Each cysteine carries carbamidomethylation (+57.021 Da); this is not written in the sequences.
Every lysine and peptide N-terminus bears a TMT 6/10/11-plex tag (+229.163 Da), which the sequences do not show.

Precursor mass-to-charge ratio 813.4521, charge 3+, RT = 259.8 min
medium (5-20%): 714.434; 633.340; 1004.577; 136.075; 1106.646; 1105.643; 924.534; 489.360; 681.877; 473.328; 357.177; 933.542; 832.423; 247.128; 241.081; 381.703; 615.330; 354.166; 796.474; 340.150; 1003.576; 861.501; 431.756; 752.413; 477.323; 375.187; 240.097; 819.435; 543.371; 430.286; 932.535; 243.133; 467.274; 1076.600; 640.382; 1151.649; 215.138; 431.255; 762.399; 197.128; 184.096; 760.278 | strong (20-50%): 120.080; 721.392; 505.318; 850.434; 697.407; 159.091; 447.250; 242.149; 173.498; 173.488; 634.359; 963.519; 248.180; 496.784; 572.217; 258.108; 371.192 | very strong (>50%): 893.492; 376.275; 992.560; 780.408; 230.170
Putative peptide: QSTSFLVLQEILESEEK [near certain]
Formula: C103[13C]8H182N22[15N]2O36
Calculated mass: 2437.3358 Da
Error: -0.5 ppm
Bonds covered: 12 of 16
Precursor neutral mass: 2437.334 Da
Order not fixed by the main ion series: Q1-S4, Q9-E10
Fragment ions: 120.080 immonium F; 215.138 int. EI-CO; 230.170 cleaved tag; 240.097 int. QE-H2O; 242.149 int. LQ; 243.133 int. EI; 258.108 int. QE; 371.192 int. LQE; 376.275 y1; 505.318 y2; 615.330 b4-H2O; 633.340 b4; 634.359 y3; 721.392 y4; 752.413 a5; 762.399 b5-H2O; 780.408 b5; 832.423 y5-H2O; 850.434 y5; 893.492 b6; 963.519 y6; 992.560 b7; 1076.600 y7; 1105.643 b8; 1106.646 b8 isotope

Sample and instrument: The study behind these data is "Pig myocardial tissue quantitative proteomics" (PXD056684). The sample was obtained from Sus scrofa domesticus. The study asks how low cumulative doses of doxorubicin affect the myocardium of pigs with pre-existing left ventricular pressure overload from aortic banding. Sixteen pigs were split into control, doxorubicin, banding and banding plus doxorubicin groups, and the heart tissue was analysed by TMT10plex quantitative proteomics, with groups mixed within each multiplex run. Sample details: strain: Large White; material: myocardial tissue. The proteins had been digested by trypsin. Fragmentation: HCD; instrument: Orbitrap Fusion.